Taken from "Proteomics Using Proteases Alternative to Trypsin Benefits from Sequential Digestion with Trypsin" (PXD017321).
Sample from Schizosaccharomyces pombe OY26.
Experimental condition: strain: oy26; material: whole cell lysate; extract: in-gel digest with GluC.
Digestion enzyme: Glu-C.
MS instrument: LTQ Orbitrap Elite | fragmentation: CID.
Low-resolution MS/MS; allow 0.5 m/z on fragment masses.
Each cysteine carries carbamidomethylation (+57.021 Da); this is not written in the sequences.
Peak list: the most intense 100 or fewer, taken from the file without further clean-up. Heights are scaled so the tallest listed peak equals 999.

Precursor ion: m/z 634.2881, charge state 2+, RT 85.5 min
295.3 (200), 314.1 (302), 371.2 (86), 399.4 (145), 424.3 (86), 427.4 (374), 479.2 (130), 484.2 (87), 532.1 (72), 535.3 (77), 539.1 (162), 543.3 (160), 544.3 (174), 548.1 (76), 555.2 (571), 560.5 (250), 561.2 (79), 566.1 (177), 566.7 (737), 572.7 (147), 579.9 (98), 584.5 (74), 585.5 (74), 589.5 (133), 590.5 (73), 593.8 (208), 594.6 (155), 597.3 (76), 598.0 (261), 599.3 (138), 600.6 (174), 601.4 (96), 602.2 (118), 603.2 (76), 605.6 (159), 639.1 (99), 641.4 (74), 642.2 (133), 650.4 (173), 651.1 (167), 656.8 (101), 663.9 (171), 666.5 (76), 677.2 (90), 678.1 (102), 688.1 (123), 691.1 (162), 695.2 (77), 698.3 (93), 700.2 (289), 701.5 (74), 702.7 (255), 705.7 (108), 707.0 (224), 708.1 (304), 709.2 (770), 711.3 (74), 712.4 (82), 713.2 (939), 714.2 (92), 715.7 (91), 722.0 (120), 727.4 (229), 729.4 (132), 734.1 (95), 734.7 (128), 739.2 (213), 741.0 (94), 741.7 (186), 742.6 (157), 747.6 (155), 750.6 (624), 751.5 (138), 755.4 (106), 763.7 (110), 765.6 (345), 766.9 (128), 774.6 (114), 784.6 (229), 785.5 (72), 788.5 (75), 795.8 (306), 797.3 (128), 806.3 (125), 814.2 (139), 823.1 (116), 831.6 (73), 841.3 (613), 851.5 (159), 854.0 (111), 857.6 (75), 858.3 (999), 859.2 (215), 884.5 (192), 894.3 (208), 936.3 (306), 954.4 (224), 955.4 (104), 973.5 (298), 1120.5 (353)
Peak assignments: 314.1 [b3], 424.3 [y3], 427.4 [b4], 539.1 [y4], 555.2 [b5], 695.2 [y6-H2O], 711.3 [b7-H2O], 713.2 [y6], 714.2 [y6 M+1], 729.4 [b7], 841.3 [y7], 954.4 [y8], 1120.5 [b10]
Best match: AEIIQSSDEFE - 0.99
Modifications: none
Elemental formula: C54H82N12O23
Calculated monoisotopic mass: 1266.5616 Da
Intensity explained: 21%
Bonds covered: 6 of 10
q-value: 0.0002
Source protein: Cell fusion protein cfr1 (cfr1, Q92357)
Residues: 605-615
Protein's organism: Schizosaccharomyces pombe
Observed mass: 1266.562 Da